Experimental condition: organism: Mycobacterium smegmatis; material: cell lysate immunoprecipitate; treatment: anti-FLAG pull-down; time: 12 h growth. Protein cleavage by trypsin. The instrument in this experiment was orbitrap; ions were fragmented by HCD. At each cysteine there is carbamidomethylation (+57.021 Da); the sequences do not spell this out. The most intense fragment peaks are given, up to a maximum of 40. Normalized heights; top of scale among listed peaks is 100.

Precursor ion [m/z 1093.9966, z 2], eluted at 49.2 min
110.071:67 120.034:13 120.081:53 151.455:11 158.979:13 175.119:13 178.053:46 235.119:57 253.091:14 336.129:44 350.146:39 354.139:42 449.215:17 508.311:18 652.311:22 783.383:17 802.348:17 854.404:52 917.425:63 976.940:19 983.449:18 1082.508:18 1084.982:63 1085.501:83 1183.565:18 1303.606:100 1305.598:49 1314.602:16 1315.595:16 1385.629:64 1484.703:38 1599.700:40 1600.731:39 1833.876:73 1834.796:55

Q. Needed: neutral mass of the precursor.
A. By the relation M = (m/z − 1.00728) × 2, M is 2185.979 Da.

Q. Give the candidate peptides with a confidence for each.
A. ESHPHDVAMTVEAPNYYAR (0.99)

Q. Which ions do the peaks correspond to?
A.
110.071 imm(H)
175.119 y1
235.119 internal HP
253.091 internal HD
336.129 b3-H2O
354.139 b3
783.383 y6
802.348 b7
854.404 y7
917.425 y16^2
976.940 y17-H2O^2
983.449 y8
1082.508 y9
1084.982 parent-H2O^2
1085.501 parent-NH3^2
1183.565 y10
1314.602 y11
1315.595 b12-H2O
1385.629 y12
1484.703 y13
1833.876 y16

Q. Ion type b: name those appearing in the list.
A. b3 and b7.

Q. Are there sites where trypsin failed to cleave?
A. Zero missed sites.